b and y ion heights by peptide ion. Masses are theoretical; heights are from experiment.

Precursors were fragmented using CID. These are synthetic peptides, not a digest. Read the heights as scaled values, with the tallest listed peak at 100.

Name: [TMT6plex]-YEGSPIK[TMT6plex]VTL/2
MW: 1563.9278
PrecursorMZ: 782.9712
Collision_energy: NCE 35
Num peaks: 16
393.234 11 b1
493.826 6 y7^2+
522.276 23 b2
579.298 7 b3
617.366 89 b7^2+
666.330 25 b4
666.900 100 b8^2+
689.476 10 y4
717.424 63 b9^2+
763.382 1 b5
802.560 1 y5
876.466 10 b6
899.613 28 y6
986.645 5 y7
1043.666 28 y8
1172.709 14 y9

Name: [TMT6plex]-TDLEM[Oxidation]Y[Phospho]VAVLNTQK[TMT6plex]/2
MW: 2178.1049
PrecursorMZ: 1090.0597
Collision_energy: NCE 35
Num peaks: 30
331.218 3 b1
376.276 18 y1
446.245 58 b2
504.334 13 y2
559.329 20 b3
605.382 26 y3
672.860 1 y9^2+
688.371 40 b4
719.425 50 y4
810.899 2 y11^2+
832.509 100 y5
835.407 8 b5
867.441 2 y12^2+
924.954 5 y13^2+
931.577 43 y6
1002.615 57 y7
1078.437 6 b6
1101.683 18 y8
1177.505 23 b7
1248.542 30 b8
1344.713 9 y9
1347.610 58 b9
1460.695 22 b10
1491.748 15 y10
1574.737 10 b11
1620.791 2 y11
1675.785 2 b12
1733.875 27 y12
1803.844 7 b13
1848.902 4 y13

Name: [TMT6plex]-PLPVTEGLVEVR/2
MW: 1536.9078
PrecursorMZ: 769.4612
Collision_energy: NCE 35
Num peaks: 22
274.187 17 y2
327.223 1 b1
403.230 2 y3
440.307 38 b2
501.285 6 y9^2+
502.298 1 y4
537.360 1 b3
606.353 1 y11^2+
636.428 8 b4
672.404 28 y6
737.476 14 b5
801.446 4 y7
866.518 18 b6
902.494 8 y8
923.540 11 b7
1001.563 4 y9
1036.624 12 b8
1098.615 100 y10
1135.692 13 b9
1211.699 7 y11
1264.735 44 b10
1363.803 10 b11

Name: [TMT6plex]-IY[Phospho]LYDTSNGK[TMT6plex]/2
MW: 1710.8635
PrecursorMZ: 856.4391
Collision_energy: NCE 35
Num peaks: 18
343.254 14 b1
376.276 7 y1
433.297 13 y2
507.259 1 y7^2+
547.340 10 y3
586.284 14 b2
634.372 17 y4
699.368 18 b3
735.420 100 y5
850.447 3 y6
862.431 10 b4
977.458 98 b5
1013.510 23 y7
1078.506 3 b6
1126.594 14 y8
1279.581 7 b8
1336.602 4 b9
1369.624 13 y9

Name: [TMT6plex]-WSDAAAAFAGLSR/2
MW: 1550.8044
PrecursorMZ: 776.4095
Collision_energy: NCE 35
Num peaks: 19
416.250 17 b1
432.257 3 y4
503.282 10 b2
618.308 85 b3
650.362 6 y6
689.346 11 b4
721.399 9 y7
760.383 12 b5
792.436 9 y8
831.420 16 b6
863.473 12 y9
902.457 25 b7
934.510 100 y10
1049.525 21 b8
1120.562 8 b9
1136.569 36 y12
1177.584 8 b10
1290.668 3 b11
1377.700 5 b12

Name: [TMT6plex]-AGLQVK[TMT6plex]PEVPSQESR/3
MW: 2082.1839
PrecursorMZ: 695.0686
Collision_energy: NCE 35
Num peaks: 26
262.151 14 y2
301.207 3 b1
358.229 3 b2
471.313 8 b3
514.754 17 y9^2+
528.352 100 b6^2+
576.879 1 b7^2+
599.371 13 b4
641.400 81 b8^2+
698.440 4 b5
703.337 17 y6
739.461 1 b10^2+
742.917 7 y11^2+
782.977 5 b11^2+
802.405 16 y7
806.946 7 y12^2+
847.006 6 b12^2+
863.488 3 y13^2+
891.999 15 y14^2+
911.527 34 b13^2+
931.448 2 y8
955.043 10 b14^2+
1028.501 39 y9
1055.698 4 b6
1380.861 3 b9
1385.759 1 y10

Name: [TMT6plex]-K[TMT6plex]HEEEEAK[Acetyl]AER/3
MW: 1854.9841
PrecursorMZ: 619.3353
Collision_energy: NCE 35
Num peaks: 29
175.119 3 y1
294.218 13 b1^2+
304.162 3 y2
308.674 5 y5^2+
362.747 23 b2^2+
375.199 9 y3
427.268 58 b3^2+
491.790 35 b4^2+
502.238 3 y8^2+
545.304 11 y4
556.311 60 b5^2+
566.759 22 y9^2+
587.428 38 b1
620.832 1 b6^2+
635.289 9 y10^2+
656.351 37 b7^2+
724.487 6 b2
741.404 91 b8^2+
745.384 28 y6
776.922 59 b9^2+
841.443 100 b10^2+
853.530 6 b3
874.427 28 y7
982.572 1 b4
1003.469 31 y8
1111.615 2 b5
1132.512 11 y9
1269.571 10 y10
1311.694 2 b7

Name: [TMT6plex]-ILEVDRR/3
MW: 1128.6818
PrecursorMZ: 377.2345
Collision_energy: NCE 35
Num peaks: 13
166.114 100 y2^2+
175.119 17 y1
223.627 4 y3^2+
273.161 84 y4^2+
331.220 3 y2
343.254 8 b1
394.225 3 y6^2+
446.247 2 y3
456.338 13 b2
478.292 18 b6^2+
585.381 38 b3
684.449 1 b4
799.476 24 b5

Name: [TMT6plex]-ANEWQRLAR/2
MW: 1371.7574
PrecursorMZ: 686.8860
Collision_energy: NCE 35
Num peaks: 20
246.156 3 y2
301.207 10 b1
359.240 17 y3
415.250 28 b2
479.764 10 y7^2+
507.770 17 b6^2+
515.341 10 y4
536.786 10 y8^2+
544.293 100 b3
564.312 10 b7^2+
599.830 83 b8^2+
643.400 10 y5
730.372 17 b4
829.479 69 y6
858.431 17 b5
958.522 10 y7
1014.532 17 b6
1072.565 10 y8
1127.616 7 b7
1198.653 97 b8

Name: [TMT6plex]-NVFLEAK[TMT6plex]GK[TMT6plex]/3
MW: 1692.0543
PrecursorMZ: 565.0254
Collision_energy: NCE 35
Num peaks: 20
188.642 2 y1^2+
344.213 18 b1
376.276 7 y1
395.781 9 y3^2+
431.300 100 y4^2+
433.297 18 y2
443.282 22 b2
495.821 18 y5^2+
552.363 27 y6^2+
590.350 12 b3
625.897 58 y7^2+
630.889 22 b7^2+
659.400 5 b8^2+
675.431 20 y8^2+
703.434 10 b4
790.555 3 y3
832.477 26 b5
861.592 3 y4
903.514 3 b6
990.635 4 y5

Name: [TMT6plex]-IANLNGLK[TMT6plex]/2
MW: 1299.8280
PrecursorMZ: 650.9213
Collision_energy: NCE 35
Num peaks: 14
343.254 53 b1
376.276 63 y1
414.291 35 b2
489.360 16 y2
528.334 47 b3
546.381 52 y3
641.418 61 b4
660.424 39 y4
755.461 30 b5
773.508 30 y5
812.483 15 b6
887.551 48 y6
925.567 32 b7
958.588 100 y7